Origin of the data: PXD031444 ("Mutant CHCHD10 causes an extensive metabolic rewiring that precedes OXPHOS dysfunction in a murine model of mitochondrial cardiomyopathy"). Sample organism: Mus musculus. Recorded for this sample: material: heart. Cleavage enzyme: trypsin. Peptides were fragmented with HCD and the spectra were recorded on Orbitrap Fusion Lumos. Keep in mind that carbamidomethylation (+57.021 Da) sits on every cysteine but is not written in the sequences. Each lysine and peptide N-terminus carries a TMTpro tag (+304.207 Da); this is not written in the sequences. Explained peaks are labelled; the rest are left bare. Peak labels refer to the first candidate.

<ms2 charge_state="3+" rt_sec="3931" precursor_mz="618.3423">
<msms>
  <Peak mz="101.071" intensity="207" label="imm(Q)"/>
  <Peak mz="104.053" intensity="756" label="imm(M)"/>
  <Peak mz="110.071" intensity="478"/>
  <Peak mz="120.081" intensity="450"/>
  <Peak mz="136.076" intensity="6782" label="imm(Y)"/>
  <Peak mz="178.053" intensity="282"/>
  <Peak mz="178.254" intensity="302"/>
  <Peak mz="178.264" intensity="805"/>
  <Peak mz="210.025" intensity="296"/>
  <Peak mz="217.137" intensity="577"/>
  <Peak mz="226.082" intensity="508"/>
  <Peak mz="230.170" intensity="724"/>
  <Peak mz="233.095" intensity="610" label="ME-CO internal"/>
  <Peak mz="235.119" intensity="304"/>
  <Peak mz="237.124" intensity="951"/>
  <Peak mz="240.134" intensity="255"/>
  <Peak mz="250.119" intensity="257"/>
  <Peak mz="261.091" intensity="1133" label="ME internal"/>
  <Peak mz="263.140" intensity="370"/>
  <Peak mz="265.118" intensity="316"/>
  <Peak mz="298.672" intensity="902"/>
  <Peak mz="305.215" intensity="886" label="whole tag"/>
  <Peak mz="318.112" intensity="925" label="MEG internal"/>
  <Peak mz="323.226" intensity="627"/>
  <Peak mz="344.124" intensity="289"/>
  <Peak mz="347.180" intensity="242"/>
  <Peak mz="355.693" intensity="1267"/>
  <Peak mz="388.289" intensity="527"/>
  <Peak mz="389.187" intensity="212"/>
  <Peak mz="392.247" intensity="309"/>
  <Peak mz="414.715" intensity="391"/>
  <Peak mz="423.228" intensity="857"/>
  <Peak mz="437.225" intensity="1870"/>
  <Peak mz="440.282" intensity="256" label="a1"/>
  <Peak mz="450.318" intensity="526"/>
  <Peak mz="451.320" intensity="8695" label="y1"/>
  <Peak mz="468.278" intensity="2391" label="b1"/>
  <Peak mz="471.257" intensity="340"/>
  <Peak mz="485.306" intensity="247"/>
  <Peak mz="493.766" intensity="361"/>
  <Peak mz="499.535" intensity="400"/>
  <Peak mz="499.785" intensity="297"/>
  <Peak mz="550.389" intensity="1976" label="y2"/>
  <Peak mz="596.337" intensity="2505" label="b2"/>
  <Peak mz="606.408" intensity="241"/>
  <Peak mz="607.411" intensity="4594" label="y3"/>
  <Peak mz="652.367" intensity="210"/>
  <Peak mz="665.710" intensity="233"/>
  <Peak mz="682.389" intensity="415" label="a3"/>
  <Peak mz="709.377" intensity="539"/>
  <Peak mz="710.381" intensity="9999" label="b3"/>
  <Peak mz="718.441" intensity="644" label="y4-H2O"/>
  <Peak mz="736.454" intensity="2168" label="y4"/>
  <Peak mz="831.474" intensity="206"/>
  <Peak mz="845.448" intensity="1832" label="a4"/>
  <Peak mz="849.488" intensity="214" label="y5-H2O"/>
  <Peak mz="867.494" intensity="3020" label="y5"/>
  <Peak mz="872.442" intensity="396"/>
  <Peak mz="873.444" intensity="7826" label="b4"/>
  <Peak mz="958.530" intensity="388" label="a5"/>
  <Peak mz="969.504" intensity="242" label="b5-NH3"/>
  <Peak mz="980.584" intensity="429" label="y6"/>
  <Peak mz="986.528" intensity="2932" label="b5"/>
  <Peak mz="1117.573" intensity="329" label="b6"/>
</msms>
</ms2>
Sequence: YQNYIMEGVK [0.99]
Molecular formula: C72[13C]14H135N15[15N]4O23S; Monoisotopic mass: 1852.0050 Da; Error: +0.0 ppm; Matched intensity: 77%; Bonds covered: 9 of 9; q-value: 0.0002; Protein: E3 ubiquitin-protein ligase RNF114 (Rnf114, Q9ET26); Protein positions: 114-123; Taxon: Mus musculus; Precursor neutral mass: 1852.005 Da; Order not fixed by the main ion series: none